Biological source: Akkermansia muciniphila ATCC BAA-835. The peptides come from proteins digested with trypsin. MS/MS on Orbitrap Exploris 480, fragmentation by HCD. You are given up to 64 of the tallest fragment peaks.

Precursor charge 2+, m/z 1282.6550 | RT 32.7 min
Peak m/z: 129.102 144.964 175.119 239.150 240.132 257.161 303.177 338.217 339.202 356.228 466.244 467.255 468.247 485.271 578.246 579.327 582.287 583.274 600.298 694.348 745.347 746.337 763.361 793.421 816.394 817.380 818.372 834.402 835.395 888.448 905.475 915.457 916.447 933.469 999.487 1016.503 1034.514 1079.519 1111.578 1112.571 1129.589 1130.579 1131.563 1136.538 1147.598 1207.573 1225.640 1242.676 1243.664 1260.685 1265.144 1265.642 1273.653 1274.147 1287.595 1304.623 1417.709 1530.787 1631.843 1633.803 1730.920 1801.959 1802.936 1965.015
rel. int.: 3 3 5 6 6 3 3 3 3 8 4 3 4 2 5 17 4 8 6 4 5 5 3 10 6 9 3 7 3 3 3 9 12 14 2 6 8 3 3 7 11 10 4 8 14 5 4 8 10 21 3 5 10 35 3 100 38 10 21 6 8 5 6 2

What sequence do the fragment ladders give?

Precursor m/z 1282.6550 at 2+ works out to 2563.295 Da neutral mass.

y ions read from the C-terminal end; the starting point is water plus a proton (19.018):
y1 175.119: +156.101 = R
y2 303.177: +128.058 = Q
y3 466.244: +163.067 = Y
y4 579.327: +113.083 = L/I
y5 694.348: +115.021 = D
y6 793.421: +99.073 = V
y? 1079.519: +286.098 = a stretch of undetermined residues
y? 1136.538: +57.019 = G
y? 1207.573: +71.035 = A
y? 1304.623: +97.050 = P
y? 1417.709: +113.086 = L/I
y? 1530.787: +113.078 = L/I
y? 1631.843: +101.056 = T
y? 1730.920: +99.077 = V
y? 1801.959: +71.039 = A
y? 1965.015: +163.056 = Y
From: last y ion; to: whole peptide (MH+); difference: 599.29 = a stretch of undetermined residues

From the N-terminus, the b series, with one proton (1.007) as its origin:
b2 257.161: +256.154 = a gap that fits K + Q (order open)
b3 356.228: +99.067 = V
b4 485.271: +129.043 = E
b5 600.298: +115.027 = D
b6 763.361: +163.063 = Y
b7 834.402: +71.041 = A
b8 933.469: +99.067 = V
b9 1034.514: +101.045 = T
b10 1147.598: +113.084 = L/I
b11 1260.685: +113.087 = L/I

Result: {256.154}VEDYAVTLLPAG{286.098}VDLYQR, incomplete where a mass is shown. Read L as L or I.

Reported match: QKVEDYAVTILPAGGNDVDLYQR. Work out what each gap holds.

256.154 Da is QK, whose residues add up to 256.154.
286.098 Da is GND, whose residues add up to 286.091.
Total: 2563.292 Da calculated, 2563.295 Da from the precursor.

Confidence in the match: firm
Fragment assignments:
y1 175.119
b2-H2O 239.150
b2-NH3 240.132
b2 257.161
y2 303.177
b3-H2O 338.217
b3-NH3 339.202
b3 356.228
y3 466.244
b4-H2O 467.255
b4-NH3 468.247
b4 485.271
y4 579.327
b5-H2O 582.287
b5-NH3 583.274
b5 600.298
y5 694.348
b6-H2O 745.347
b6-NH3 746.337
b6 763.361
y6 793.421
b7-H2O 816.394
b7-NH3 817.380
b7 834.402
a8 905.475
b8-H2O 915.457
b8-NH3 916.447
b8 933.469
b9-H2O 1016.503
b9 1034.514
y9 1079.519
b10-H2O 1129.589
b10-NH3 1130.579
b21^2 1131.563
y10 1136.538
b10 1147.598
y11 1207.573
b11-H2O 1242.676
b11-NH3 1243.664
b11 1260.685
p-H2O^2 1273.653
p-NH3^2 1274.147
y12-NH3 1287.595
y12 1304.623
y13 1417.709
y14 1530.787
y15 1631.843
y16 1730.920
y17 1801.959
y18 1965.015